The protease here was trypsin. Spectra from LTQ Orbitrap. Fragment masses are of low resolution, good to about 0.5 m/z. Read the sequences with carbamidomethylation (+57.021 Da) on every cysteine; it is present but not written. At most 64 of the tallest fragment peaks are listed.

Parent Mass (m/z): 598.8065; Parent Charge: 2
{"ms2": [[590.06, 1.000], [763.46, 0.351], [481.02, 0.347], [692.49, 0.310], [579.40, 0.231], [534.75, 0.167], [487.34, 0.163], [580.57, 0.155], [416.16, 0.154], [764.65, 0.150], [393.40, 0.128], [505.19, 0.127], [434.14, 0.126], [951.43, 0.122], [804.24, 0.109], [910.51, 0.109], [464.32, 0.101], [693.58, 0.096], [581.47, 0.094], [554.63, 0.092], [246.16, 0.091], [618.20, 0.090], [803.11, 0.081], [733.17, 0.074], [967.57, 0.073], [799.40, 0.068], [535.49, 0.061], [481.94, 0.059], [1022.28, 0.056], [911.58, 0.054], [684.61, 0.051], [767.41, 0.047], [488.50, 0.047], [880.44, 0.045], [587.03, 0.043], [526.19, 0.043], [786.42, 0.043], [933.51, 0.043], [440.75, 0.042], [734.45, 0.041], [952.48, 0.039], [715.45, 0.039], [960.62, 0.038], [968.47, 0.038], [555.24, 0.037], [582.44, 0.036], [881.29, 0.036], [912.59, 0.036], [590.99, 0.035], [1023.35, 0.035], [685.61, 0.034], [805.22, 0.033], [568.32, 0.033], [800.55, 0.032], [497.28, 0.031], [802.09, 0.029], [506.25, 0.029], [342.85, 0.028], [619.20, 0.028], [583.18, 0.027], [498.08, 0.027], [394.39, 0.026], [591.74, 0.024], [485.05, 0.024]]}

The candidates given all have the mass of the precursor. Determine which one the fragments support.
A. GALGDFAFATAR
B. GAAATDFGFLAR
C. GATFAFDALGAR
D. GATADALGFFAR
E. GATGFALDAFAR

Option E. Number of matched b and y ions: 4 for A, 6 for B, 7 for C, 9 for D and 16 for E.

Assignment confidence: very high
Fragment annotation: y_2+ 246.16 | y_3+ 393.40 | y_4+ 464.32 | y_5+ 579.40 | y_6+ 692.49 | y_7+ 763.46 | y_8+ 910.51 | y_9+ 967.57 | y_10++ 534.75 | b_5+ 434.14 | b_6+ 505.19 | b_7+ 618.20 | b_9+ 804.24 | b_10+ 951.43 | b_5-H2O+ 416.16 | b_6-H2O+ 487.34 | b_8-H2O+ 715.45 | b_9-H2O+ 786.42 | b_10-H2O+ 933.51 | p-H2O++ 590.06 | y_3+ isotope 394.39 | b_6-H2O+ isotope 488.50 | b_6+ isotope 506.25 | b_7+ isotope 619.20 | y_6+ isotope 693.58 | y_7+ isotope 764.65 | b_9+ isotope 805.22 | y_8+ isotope 911.58 | b_10+ isotope 952.48 | y_9+ isotope 968.47